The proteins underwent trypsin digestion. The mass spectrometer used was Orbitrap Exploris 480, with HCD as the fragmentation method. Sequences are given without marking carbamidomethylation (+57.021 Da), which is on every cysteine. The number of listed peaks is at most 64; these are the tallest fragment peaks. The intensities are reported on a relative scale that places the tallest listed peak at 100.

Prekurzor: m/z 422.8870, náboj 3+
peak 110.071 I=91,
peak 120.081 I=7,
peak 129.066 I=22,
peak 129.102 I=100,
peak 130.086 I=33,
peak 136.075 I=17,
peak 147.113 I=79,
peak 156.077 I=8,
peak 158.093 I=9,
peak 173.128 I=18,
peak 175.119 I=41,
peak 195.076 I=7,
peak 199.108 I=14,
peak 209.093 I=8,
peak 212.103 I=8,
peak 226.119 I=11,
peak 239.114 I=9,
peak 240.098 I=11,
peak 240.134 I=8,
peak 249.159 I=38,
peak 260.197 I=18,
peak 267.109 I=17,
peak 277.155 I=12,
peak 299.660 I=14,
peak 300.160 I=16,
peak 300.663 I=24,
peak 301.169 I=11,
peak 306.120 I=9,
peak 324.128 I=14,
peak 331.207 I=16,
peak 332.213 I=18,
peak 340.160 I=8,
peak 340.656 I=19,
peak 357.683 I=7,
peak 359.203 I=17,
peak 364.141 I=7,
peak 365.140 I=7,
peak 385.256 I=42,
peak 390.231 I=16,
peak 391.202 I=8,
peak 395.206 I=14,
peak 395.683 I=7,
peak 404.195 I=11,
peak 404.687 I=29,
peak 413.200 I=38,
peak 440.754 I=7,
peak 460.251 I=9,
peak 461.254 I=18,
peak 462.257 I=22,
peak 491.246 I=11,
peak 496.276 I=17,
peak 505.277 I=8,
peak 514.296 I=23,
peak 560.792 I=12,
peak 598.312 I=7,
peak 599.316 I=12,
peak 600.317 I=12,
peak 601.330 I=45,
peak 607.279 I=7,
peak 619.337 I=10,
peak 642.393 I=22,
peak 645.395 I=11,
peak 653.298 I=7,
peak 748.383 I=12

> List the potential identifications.
EQETHKEPIR
Certainty: 0.99

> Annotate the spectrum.
110.071 → imm H
158.093 → y1-17
175.119 → y1
240.098 → b2-18
385.256 → y3
390.231 → y6(2+)
395.206 → int. HKE
440.754 → y7(2+)
505.277 → y8(2+)
514.296 → y4
560.792 → y9-17(2+)
642.393 → y5

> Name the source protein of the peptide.
Origin recognition complex subunit 1 (Orc1, Q9Z1N2), residues 359 to 368.

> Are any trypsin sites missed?
Missed cleavages: 1; C-terminal to K6.

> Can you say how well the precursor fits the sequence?
The error is +2.2 ppm, given a calculated m/z of 422.8861.